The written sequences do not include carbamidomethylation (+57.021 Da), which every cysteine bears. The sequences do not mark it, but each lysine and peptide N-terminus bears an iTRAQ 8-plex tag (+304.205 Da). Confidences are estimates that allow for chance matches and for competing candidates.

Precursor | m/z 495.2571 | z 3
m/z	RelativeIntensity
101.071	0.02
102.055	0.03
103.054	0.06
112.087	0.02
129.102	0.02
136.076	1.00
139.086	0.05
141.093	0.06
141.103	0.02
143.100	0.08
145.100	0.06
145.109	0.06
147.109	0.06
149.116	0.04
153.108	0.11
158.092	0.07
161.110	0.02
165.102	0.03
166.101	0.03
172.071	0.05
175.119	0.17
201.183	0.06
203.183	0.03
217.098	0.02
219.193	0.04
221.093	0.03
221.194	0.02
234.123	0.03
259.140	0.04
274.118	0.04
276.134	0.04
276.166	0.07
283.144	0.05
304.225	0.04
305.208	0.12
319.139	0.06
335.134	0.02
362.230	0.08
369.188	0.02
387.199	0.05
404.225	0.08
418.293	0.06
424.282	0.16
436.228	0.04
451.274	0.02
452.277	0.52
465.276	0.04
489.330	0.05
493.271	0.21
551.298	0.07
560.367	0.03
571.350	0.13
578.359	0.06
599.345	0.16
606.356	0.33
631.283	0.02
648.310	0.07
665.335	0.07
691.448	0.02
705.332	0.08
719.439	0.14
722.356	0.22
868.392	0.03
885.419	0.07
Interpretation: FFYGNFQTR (prob. 0.99)
Calculated monoisotopic mass: 1482.7563 Da
Share of listed intensity explained: 59%
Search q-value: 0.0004
Precursor neutral mass: 1482.749 Da
Labelled peaks: 175.119 = y1 +R | 276.166 = y2 +T | 404.225 = y3 +Q | 551.298 = y4 +F | 665.335 = y5 +N | 722.356 = y6 +G | 885.419 = y7 +Y | 452.277 = b1 +F | 599.345 = b2 +F | 158.092 = y1-NH3 | 259.140 = y2-NH3 | 387.199 = y3-NH3 | 648.310 = y5-NH3 | 705.332 = y6-NH3 | 868.392 = y7-NH3 | 424.282 = a1 | 571.350 = a2 | 172.071 = int. GN | 221.093 = int. YG | 276.134 = int. FQ | 319.139 = int. GNF | 335.134 = int. YGN | 101.071 = imm. Q | 112.087 = imm. R-NH3 | 136.076 = imm. Y

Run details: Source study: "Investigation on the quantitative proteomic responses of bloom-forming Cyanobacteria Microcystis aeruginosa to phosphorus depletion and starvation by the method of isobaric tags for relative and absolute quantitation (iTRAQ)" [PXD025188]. Species sampled: Microcystis aeruginosa. Cells ground in liquid nitrogen, TCA/acetone precipitation, SDT lysis, FASP trypsin digestion, 8-plex iTRAQ labelling, pooled, SCX fractionation into 15 fractions, C18 nanoLC-MS/MS (60 min) on Q Exactive, positive mode, top-10 HCD. Sample details: strain: FACHB-905; material: cells; medium: BG-11 with varied phosphorus; time: 7 days; mixed conditions: phosphorus 5.4 mg/L (2 replicates), 0.054 mg/L (3 replicates), 0 mg/L (3 replicates); fraction: SCX fraction 5. The proteins were cleaved with trypsin. How were the spectra acquired? On Q Exactive HF, using HCD.